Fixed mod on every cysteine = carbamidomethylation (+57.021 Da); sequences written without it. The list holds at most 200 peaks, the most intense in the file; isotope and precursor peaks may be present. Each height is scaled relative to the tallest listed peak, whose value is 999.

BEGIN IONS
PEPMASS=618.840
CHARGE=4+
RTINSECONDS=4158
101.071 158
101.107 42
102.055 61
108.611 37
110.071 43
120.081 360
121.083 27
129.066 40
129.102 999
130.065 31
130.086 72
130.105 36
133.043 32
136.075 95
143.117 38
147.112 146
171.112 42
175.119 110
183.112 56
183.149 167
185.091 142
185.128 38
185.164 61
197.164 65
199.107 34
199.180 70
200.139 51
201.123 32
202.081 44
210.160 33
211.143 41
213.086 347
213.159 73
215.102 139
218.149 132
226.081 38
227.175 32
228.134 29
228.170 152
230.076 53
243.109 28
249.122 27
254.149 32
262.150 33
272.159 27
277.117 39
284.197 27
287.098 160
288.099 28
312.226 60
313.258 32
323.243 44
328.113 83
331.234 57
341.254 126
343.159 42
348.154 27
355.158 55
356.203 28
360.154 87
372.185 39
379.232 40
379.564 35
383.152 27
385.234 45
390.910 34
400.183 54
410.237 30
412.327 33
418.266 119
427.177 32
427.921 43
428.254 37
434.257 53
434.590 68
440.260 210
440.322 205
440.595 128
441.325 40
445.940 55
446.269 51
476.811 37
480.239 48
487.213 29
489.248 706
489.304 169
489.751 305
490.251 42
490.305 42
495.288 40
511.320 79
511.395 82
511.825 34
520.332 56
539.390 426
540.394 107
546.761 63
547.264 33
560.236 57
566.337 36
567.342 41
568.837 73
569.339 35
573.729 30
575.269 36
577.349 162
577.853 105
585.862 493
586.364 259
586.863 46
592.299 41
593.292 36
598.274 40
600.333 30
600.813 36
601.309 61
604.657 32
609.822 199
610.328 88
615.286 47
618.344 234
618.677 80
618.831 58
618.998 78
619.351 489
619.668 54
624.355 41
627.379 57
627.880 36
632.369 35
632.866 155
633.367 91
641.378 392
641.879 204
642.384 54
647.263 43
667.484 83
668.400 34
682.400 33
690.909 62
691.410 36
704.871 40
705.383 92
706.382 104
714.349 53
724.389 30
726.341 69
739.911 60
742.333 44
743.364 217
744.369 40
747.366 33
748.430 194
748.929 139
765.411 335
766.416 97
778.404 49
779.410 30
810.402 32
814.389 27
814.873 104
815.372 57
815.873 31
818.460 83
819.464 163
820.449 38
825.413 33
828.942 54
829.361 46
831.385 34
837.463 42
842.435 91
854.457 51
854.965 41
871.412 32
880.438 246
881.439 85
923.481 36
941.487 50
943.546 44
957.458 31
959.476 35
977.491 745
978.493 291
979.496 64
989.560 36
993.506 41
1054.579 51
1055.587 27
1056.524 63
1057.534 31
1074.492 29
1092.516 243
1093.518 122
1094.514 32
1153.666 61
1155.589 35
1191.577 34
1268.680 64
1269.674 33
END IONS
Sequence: KVLVVKPTSSNQVDPDFEASLAK
Reliability: high
Alternative assignments: n/a
Molecular formula: C110H182N28O36 | Calculated mass: 2471.3272 Da | Matched intensity: 61% | Backbone bonds with an ion: 18 of 22 | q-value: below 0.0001 | Protein match: ACT domain-containing protein (AXG93_3491s1010, A0A176VPN1) | Position in protein: 248-270 | Species: Marchantia polymorpha | Measured neutral mass: 2471.331 Da
Fragment ions: y1 at 147.112 | y2 at 218.149 | y3 at 331.234 | y4 at 418.266 | y5 at 489.304 | y7 at 765.411 | y8 at 880.438 | y9 at 977.491 | y9^2 at 489.248 | y10 at 1092.516 | y10^2 at 546.761 | y11 at 1191.577 | b2 at 228.170 | b3 at 341.254 | b4 at 440.322 | b5 at 539.390 | b6 at 667.484 | b9^2 at 476.811 | b10^2 at 520.332 | b11^2 at 577.349 | b11^3 at 385.234 | b12^2 at 641.378 | b12^3 at 427.921 | b13^2 at 690.909 | b14^2 at 748.430 | b16^2 at 854.457 | y1-H2O at 129.102 | y1-NH3 at 130.086 | y2-H2O at 200.139 | y2-NH3 at 201.123 | y6-H2O at 600.333 | y9-H2O at 959.476 | y9-H2O^2 at 480.239 | b2-H2O at 210.160 | b2-NH3 at 211.143 | b3-H2O at 323.243 | b10-H2O^2 at 511.320 | b11-NH3^2 at 568.837 | b12-H2O^2 at 632.369 | b12-NH3^2 at 632.866 | b13-NH3^2 at 682.400 | b14-NH3^2 at 739.911 | a1 at 101.107 | a3 at 313.258 | a4 at 412.327 | a5 at 511.395 | internal PT-CO at 171.112 | internal DP-CO at 185.091 | internal LA at 185.128 | internal VL-CO at 185.164 | internal PT at 199.107 | internal SN at 202.081 | internal DP at 213.086 | internal VL at 213.159 | internal VD at 215.102 | internal QV at 228.134 | internal NQ at 243.109 | internal FE-CO at 249.122 | internal ASL-H2O at 254.149 | internal ASL at 272.159 | internal FE at 277.117 | internal VLV at 312.226 | internal DPD at 328.113 | internal QVD at 343.159 | internal FEA at 348.154 | internal PDF at 360.154 | internal PTSSN at 487.213 | internal PDFEA at 560.236 | internal PDFEAS at 647.263 | immonium Q at 101.071 | immonium E at 102.055 | immonium F at 120.081 | immonium F 13C at 121.083 | y1-H2O 13C at 130.105 | b12^3 13C at 428.254 | b4 13C at 441.325 | y9^2 13C at 489.751 | y9^2 13C2 at 490.251 | y5 13C at 490.305 | b10-H2O^2 13C at 511.825 | b5 13C at 540.394 | y10^2 13C at 547.264 | b11-NH3^2 13C at 569.339 | b11^2 13C at 577.853 | b12-NH3^2 13C at 633.367 | b12^2 13C at 641.879 | b12^2 13C2 at 642.384 | b13^2 13C at 691.410 | b14^2 13C at 748.929 | y7 13C at 766.416 | b16^2 13C at 854.965 | y8 13C at 881.439 | y9 13C at 978.493 | y9 13C2 at 979.496 | y10 13C at 1093.518 | y10 13C2 at 1094.514

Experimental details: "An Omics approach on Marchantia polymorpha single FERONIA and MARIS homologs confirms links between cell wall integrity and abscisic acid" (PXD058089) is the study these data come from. Sample from Marchantia polymorpha. Digestion was done with trypsin. Tandem mass spectra were obtained on Q Exactive Plus by means of HCD fragmentation.